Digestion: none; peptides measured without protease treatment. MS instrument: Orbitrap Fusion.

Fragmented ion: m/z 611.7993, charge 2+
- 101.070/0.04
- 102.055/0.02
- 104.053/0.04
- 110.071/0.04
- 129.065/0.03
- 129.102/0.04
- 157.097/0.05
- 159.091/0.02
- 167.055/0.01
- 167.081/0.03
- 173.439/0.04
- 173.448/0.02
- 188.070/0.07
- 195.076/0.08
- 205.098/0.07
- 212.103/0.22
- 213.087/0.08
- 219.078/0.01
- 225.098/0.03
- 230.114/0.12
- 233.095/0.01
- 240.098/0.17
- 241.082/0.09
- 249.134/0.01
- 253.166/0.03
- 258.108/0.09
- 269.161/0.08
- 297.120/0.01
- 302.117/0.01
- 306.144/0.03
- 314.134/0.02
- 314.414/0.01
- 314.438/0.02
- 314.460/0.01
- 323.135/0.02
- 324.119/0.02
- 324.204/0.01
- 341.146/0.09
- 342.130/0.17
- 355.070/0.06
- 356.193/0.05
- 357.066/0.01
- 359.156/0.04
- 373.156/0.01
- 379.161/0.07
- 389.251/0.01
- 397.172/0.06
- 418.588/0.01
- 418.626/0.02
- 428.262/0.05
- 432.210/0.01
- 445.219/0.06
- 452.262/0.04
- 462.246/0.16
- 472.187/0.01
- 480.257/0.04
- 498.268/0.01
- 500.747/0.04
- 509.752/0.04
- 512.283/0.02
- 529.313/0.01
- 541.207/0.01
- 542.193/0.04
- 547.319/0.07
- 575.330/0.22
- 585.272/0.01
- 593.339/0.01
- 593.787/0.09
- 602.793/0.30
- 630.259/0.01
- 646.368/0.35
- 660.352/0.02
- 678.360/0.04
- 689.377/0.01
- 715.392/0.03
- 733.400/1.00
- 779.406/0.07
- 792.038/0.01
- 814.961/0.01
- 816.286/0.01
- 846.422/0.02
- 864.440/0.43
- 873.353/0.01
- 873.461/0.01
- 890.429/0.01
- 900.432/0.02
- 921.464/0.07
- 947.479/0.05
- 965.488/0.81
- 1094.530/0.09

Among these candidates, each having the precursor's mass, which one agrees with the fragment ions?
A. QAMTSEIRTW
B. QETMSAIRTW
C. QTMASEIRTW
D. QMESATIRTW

B, namely QETMSAIRTW.

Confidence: confident, 99%
Annotation: {"101.070": "a(1)+", "102.055": "immonium E", "104.053": "immonium M", "159.091": "immonium W", "205.098": "y(1)+", "219.078": "internal-MS", "230.114": "a(2)+", "233.095": "internal-TM", "240.098": "b(2)-H2O+", "241.082": "b(2)-NH3+", "258.108": "b(2)+", "306.144": "y(2)+", "341.146": "b(3)-H2O+", "342.130": "b(3)-NH3+", "359.156": "b(3)+", "428.262": "internal-SAIR", "445.219": "y(3)-NH3+", "462.246": "y(3)+", "472.187": "b(4)-H2O+", "500.747": "b(9)-H2O++", "509.752": "b(9)++", "575.330": "y(4)+", "602.793": "precursor-H2O++", "630.259": "b(6)-H2O+", "646.368": "y(5)+", "715.392": "y(6)-H2O+", "733.400": "y(6)+", "846.422": "y(7)-H2O+", "864.440": "y(7)+", "900.432": "b(8)-NH3+", "947.479": "y(8)-H2O+", "965.488": "y(8)+", "1094.530": "y(9)+"}